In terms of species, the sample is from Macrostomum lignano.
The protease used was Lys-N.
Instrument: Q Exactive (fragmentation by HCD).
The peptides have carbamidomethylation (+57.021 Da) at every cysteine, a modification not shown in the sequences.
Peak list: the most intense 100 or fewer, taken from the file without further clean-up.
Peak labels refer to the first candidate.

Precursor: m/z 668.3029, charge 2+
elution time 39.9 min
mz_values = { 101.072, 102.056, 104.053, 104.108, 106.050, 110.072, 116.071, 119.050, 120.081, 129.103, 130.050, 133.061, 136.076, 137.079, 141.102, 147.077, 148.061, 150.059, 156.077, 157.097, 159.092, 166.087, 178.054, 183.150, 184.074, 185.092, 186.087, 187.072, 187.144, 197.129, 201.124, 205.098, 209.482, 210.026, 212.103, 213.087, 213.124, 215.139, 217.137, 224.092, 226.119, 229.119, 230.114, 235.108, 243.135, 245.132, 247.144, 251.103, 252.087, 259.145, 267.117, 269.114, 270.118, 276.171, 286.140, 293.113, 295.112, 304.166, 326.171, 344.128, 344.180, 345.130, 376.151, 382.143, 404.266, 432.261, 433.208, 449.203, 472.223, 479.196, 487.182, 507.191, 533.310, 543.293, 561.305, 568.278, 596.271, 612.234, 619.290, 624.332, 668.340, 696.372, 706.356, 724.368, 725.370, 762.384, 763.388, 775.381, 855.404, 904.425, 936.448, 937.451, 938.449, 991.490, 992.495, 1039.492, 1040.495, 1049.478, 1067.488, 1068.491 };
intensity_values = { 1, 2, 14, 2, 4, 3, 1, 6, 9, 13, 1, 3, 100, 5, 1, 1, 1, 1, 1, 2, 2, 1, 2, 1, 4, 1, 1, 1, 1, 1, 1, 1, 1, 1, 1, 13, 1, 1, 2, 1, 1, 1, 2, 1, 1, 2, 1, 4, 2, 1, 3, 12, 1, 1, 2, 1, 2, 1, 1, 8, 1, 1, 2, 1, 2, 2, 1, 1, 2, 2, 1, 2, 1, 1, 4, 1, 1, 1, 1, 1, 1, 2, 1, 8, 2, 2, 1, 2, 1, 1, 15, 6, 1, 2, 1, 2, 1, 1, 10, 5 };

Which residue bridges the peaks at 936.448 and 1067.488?
The step is 131.040; methionine (M) has residue mass 131.040 and matches it.

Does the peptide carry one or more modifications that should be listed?
The answer is no.

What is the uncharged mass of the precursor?
Take the m/z, subtract 1.00728, multiply what remains by 2, and you get 1334.591 Da.

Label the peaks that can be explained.
mz,ion
136.076,imm Y
936.448,b8
104.053,imm M
213.087,internal PD
129.103,internal GV-CO
269.114,y2
1067.488,b9
120.081,imm F
344.128,internal PDM
724.368,b6
937.451,b8 isotope
137.079,imm Y isotope
1068.491,b9 isotope
106.050,y1
251.103,y2-H2O
561.305,b5
267.117,internal MY-CO
725.370,b6 isotope
507.191,internal YPDM
432.261,b4
376.151,internal YPD
1039.492,a9
696.372,a6
102.056,imm E
286.140,internal GVE
157.097,internal GV
295.112,internal MY
404.266,a4
449.203,internal GVEY
612.234,y5
433.208,internal FGVE
304.166,internal FGV
938.449,b8 2nd isotope
205.098,internal FG
229.119,internal VE
201.124,internal VE-CO
1049.478,b9-H2O
382.143,y3-H2O
1040.495,a9 isotope
185.092,internal PD-CO
293.113,internal EY
270.118,y2 isotope
276.171,b2
706.356,b6-H2O
533.310,a5
345.130,internal PDM isotope
259.145,b2-NH3
543.293,b5-H2O

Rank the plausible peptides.
#1 KFGVEYPDMYS, 99%

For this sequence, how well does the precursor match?
Compared with the calculated m/z (668.2999), the error amounts to +4.5 ppm.